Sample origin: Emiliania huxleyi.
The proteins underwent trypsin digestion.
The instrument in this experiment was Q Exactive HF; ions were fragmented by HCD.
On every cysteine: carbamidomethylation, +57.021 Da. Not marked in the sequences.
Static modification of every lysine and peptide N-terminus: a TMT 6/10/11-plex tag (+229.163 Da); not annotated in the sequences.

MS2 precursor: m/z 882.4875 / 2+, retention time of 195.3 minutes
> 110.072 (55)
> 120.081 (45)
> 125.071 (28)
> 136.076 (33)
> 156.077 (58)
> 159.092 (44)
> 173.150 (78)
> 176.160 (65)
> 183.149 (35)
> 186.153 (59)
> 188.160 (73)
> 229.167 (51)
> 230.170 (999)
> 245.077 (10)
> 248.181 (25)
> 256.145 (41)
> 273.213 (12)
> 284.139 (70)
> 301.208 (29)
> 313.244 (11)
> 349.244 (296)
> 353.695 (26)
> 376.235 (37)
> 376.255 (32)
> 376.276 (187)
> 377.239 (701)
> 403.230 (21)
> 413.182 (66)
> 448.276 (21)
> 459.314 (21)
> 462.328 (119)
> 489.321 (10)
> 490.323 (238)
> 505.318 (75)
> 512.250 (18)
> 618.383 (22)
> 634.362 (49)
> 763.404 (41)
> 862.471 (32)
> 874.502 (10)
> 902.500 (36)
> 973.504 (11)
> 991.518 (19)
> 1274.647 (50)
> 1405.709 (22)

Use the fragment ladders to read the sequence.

The 2+ precursor at m/z 882.4875 corresponds to a neutral mass of 1762.960 Da.

Series: y; read from: C-terminus; start: water plus a proton (19.018):
y1 376.276: +357.258 = K(+229.16)
y2 505.318: +129.042 = E
y3 634.362: +129.044 = E
y4 763.404: +129.042 = E
y5 862.471: +99.067 = V
y6 991.518: +129.047 = E
y8 1274.647: +283.129 = a mass that would fit P + W
From the final y ion to the whole peptide (MH+): 489.32 = a mass that would fit F + L/I, after taking off the terminal +229.16

b ladder (N-terminus first), start = proton (1.007):
b1 377.239: +376.232 = F with the terminal +229.16
b2 490.323: +113.084 = L/I
b? 902.500: +412.177 = a gap that this step does not resolve

Together the steps give FL<283.129>EVEEEK, with each open stretch written as its mass. Mass does not tell L from I, so L stands for either.

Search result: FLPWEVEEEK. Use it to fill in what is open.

283.129 = PW (calculated 283.132)
Total: 1762.955 Da calculated, 1762.960 Da from the precursor.

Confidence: 99%
Assignments: 120.081 = imm(F), 159.092 = imm(W), 230.170 = whole tag, 256.145 = int. PW-CO, 284.139 = int. PW, 349.244 = a1, 376.276 = y1, 377.239 = b1, 413.182 = int. PWE, 462.328 = a2, 490.323 = b2, 505.318 = y2, 512.250 = int. PWEV, 634.362 = y3, 763.404 = y4, 862.471 = y5, 874.502 = a5, 902.500 = b5, 973.504 = y6-H2O, 991.518 = y6, 1274.647 = y8